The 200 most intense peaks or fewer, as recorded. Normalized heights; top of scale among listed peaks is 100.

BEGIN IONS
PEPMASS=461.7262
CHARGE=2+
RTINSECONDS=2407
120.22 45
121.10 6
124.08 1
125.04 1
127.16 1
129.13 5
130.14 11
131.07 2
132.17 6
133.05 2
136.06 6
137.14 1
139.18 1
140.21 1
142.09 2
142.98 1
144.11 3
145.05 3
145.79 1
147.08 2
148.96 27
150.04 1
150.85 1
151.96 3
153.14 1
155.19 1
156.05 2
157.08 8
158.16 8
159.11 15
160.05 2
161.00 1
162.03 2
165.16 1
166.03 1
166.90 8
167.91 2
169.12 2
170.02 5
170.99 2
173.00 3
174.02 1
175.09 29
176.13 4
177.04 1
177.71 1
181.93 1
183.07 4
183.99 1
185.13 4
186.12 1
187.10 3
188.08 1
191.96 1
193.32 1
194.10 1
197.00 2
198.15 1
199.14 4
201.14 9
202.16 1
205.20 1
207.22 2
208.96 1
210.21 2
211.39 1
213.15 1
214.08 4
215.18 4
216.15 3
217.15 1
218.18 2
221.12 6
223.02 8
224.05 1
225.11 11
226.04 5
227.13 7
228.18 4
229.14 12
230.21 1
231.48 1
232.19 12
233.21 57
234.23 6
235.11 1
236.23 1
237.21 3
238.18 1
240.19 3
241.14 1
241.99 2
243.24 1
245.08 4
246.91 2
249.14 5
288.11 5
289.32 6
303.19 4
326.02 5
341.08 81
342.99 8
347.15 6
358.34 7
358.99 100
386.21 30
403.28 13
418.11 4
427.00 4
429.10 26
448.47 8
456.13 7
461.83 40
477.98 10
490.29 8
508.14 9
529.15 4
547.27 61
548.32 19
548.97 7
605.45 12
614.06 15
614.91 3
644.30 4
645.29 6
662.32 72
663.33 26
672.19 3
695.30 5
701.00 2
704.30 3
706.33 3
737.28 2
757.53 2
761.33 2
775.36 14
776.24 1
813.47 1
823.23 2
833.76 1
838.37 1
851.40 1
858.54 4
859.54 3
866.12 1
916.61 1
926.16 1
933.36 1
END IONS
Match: FLDGSPMR (very strong, 99%)
Mods: none | Calculated mass: 921.4378 Da | Precursor error: +0.0 ppm | Matched intensity: 33% | Bonds covered: 6 of 7 | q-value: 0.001 | Protein match: D-isomer specific 2-hydroxyacid dehydrogenase, NAD-binding (MSMEG_3422, A0QXT8) | Protein positions: 327-334 | Residues whose order the peaks leave open: P6-M7
Fragment matches: 175.09 y1 | 403.28 y3 | 490.29 y4 | 547.27 y5 | 662.32 y6 | 775.36 y7 | 157.08 y1-H2O | 158.16 y1-NH3 | 288.11 y2-H2O | 386.21 y3-NH3 | 644.30 y6-H2O | 645.29 y6-NH3 | 233.21 a2 | 548.32 y5 13C | 663.33 y6 13C | 776.24 y7 13C

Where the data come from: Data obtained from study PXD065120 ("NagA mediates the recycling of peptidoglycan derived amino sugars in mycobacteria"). Sample source (organism): Mycolicibacterium smegmatis. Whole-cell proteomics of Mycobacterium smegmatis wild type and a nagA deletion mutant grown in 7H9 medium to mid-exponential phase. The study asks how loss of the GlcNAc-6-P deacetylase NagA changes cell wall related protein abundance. Sample conditions: material: whole cells; medium: Middlebrook 7H9; time: mid-exponential phase (OD600 0.8); genotype: wild type. Proteins were subjected to digestion with trypsin. Mass spectrometer: Orbitrap Fusion. Expect fragment mass errors of up to 0.5 m/z.